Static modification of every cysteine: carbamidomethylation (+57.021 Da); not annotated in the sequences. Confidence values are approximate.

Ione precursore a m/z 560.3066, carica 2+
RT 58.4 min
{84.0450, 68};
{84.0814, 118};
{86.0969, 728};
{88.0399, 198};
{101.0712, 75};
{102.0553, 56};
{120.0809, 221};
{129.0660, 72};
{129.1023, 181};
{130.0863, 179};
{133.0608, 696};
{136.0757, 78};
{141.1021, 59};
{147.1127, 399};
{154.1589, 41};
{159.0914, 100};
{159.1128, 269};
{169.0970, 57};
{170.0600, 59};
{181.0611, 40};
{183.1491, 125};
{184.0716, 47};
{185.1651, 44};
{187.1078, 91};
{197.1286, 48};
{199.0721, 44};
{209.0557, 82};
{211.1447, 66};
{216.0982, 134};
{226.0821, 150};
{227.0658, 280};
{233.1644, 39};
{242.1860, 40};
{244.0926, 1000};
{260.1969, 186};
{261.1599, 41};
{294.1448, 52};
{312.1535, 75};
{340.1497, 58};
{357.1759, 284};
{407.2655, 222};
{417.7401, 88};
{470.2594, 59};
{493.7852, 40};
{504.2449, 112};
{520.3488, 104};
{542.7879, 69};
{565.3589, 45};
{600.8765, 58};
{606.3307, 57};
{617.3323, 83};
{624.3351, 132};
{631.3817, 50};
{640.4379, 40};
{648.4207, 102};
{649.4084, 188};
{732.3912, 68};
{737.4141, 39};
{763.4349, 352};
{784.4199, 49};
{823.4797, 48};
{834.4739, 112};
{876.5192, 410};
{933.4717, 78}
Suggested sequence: DQLDQLFIK - 0.99
PTMs: none
Formula: C51H82N12O16
Monoisotopic mass: 1118.5972 Da
Precursor mass error: +1.3 ppm
Neutral mass: 1118.599 Da
Order not fixed by the main ion series: D1-Q2, D4-Q5
Matched peaks: 147.1127 [y1 +K]; 260.1969 [y2 +I]; 407.2655 [y3 +F]; 520.3488 [y4 +L]; 763.4349 [y6 +DQ]; 876.5192 [y7 +L]; 244.0926 [b2 +DQ]; 357.1759 [b3 +L]; 129.1023 [y1-H2O]; 130.0863 [y1-NH3]; 242.1860 [y2-H2O]; 631.3817 [y5-NH3]; 493.7852 [y8-H2O++]; 226.0821 [b2-H2O]; 227.0658 [b2-NH3]; 340.1497 [b3-NH3]; 88.0399 [a1]; 216.0982 [a2]; 233.1644 [internal-LF-CO]; 261.1599 [internal-LF]; 470.2594 [internal-LDQL]; 504.2449 [internal-DQLF]; 84.0450 [imm Q-NH3]; 84.0814 [imm K-NH3]; 86.0969 [imm L/I]; 101.0712 [imm Q]; 120.0809 [imm F]

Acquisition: Origin (species): Psylliodes chrysocephalus. Experimental condition: material: whole body, adult females (pool of 4). Proteolysis was carried out with trypsin. The peptide ions were fragmented by HCD; the mass spectrometer was Q Exactive.